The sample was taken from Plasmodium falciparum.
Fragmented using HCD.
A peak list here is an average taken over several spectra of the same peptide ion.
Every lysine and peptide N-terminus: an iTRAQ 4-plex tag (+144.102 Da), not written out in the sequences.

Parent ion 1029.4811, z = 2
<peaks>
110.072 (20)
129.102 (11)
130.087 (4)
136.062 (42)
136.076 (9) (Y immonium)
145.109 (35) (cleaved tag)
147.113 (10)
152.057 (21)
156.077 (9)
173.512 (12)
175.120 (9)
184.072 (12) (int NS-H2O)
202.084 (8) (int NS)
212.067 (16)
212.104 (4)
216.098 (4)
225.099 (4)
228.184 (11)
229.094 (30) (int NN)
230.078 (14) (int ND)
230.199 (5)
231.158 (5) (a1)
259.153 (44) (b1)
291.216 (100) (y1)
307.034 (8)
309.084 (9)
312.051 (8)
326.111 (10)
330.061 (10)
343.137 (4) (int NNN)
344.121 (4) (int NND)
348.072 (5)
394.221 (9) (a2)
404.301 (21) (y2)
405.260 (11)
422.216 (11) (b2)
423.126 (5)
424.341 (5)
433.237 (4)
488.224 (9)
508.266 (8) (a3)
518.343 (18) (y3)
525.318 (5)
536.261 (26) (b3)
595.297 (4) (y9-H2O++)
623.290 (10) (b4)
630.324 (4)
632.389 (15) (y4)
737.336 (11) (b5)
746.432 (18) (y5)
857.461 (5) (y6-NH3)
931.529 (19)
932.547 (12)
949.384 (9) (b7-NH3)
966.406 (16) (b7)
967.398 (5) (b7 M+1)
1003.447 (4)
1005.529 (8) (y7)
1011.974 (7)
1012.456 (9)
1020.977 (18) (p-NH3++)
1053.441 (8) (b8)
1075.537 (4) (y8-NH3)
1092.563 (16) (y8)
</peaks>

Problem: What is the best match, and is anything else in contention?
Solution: {"NYNSNNDSMQNNNIK": 0.99}